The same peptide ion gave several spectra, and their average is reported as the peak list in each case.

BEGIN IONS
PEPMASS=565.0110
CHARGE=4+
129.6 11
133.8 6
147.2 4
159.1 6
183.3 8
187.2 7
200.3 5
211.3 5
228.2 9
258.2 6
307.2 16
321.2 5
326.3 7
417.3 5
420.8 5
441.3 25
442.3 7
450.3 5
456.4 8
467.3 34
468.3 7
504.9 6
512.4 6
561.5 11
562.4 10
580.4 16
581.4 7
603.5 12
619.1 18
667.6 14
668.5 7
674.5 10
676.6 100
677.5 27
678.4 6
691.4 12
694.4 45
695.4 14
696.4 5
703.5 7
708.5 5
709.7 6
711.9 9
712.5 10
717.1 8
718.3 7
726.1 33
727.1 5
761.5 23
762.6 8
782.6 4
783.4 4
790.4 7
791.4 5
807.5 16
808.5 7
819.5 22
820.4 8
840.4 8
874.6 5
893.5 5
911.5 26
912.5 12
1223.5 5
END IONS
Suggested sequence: KDEGTGDHAPLDDVLNIC[Carbamidomethyl]C[Carbamidomethyl]K (0.99)
Chemical formula: C92H149N27O35S2
Bond coverage: 14 of 19
Stretches of unproven order: K1-E3, G4-D7
Annotation: y1 (147.2) | y2 (307.2) | y3 (467.3) | y4 (580.4) | y5 (694.4) | y6 (807.5) | y12++ (709.7) | b3++ (187.2) | b7 (703.5) | b8 (840.4) | b8++ (420.8) | b9 (911.5) | b9++ (456.4) | b10++ (504.9) | b11++ (561.5) | b12++ (619.1) | b13++ (676.6) | b14++ (726.1) | b15++ (782.6) | y3-NH3 (450.3) | y6-NH3 (790.4) | b9-H2O (893.5) | b13-H2O++ (667.6) | y3 M+1 (468.3) | y4 M+1 (581.4) | y5 M+1 (695.4) | y6 M+1 (808.5) | b9 M+1 (912.5)

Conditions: The sample analysed here came from Zea mays. Method used for fragmentation: HCD. Fragment tolerance: 0.5 m/z.